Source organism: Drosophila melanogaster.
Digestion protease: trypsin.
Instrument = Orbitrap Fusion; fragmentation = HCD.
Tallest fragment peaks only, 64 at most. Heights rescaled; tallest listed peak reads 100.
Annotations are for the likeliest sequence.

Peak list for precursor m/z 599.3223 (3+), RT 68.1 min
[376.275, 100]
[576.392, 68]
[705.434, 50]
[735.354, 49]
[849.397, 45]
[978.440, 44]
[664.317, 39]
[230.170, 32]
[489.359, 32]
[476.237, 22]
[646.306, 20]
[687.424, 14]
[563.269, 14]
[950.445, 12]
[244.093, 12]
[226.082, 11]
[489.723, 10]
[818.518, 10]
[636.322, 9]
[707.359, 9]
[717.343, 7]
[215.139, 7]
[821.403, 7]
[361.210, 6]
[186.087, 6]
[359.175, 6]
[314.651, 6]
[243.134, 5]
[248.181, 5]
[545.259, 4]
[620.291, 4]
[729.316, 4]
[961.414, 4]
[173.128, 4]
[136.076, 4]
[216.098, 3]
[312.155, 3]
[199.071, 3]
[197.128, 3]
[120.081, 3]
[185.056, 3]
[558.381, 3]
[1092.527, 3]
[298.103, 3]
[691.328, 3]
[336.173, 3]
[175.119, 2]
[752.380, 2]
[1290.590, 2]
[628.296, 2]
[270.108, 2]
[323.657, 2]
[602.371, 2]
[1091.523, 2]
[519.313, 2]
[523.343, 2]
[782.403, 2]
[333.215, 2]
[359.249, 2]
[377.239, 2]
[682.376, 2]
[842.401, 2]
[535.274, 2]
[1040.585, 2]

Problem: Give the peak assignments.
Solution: 186.087: int. AN, 215.139: int. EL-CO, 216.098: int. NE-CO, 226.082: int. NE-H2O, 230.170: intact tag, 243.134: int. EL, 244.093: int. NE, 333.215: a1, 359.249: y1-NH3, 361.210: b1, 376.275: y1, 476.237: b2, 489.359: y2, 535.274: a3, 545.259: b3-H2O, 558.381: y3-H2O, 563.269: b3, 576.392: y3, 636.322: a4, 646.306: b4-H2O, 664.317: b4, 687.424: y4-H2O, 705.434: y4, 707.359: a5, 717.343: b5-H2O, 735.354: b5, 818.518: y5, 821.403: a6, 849.397: b6, 950.445: a7, 961.414: b7-NH3, 978.440: b7, 1091.523: b8, 1092.527: b8 M+1

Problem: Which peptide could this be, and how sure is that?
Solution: (+229.16)-MDSTANELESIK(+229.16)
Probability: 99%